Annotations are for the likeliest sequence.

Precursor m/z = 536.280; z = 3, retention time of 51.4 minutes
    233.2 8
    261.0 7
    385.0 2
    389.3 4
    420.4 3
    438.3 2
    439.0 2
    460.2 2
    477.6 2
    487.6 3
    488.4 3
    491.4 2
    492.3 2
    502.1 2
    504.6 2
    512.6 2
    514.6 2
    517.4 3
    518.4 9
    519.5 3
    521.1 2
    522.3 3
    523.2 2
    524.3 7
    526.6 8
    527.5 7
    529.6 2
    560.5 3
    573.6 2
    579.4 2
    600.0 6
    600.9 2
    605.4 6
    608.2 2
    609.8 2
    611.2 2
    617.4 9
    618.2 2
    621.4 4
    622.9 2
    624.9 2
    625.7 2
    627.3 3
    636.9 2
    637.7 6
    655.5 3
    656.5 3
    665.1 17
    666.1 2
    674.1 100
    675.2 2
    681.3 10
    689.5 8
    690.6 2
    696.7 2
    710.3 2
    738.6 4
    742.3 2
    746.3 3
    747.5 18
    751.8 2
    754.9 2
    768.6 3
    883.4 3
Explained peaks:
y3 +TIR 389.3
y4 +E 518.4
y5 +S 605.4
y6 +Y 768.6
y6++ 385.0
y7 +D 883.4
y9++ +HV 560.5
y10++ +N 617.4
y11++ +I 674.1
y12++ +F 747.5
b7++ 420.4
y11-H2O++ 665.1
a2 233.2
y4 iso1 519.5
Best hit: LFINHVDYSETIR
Match probability: 0.99
From protein: SCO-spondin (CGI_10022620, K1R459)
Observed mass: 1605.818 Da
Order taken from the database: H5-V6, T11-R13

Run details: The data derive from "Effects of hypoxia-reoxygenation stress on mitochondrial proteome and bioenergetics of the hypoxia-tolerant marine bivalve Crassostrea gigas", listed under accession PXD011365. Sample species: Magallana gigas. Sample details: material: gill mitochondria. Cleavage enzyme: trypsin. Fragmentation: CID. Expect fragment mass errors of up to 0.5 m/z.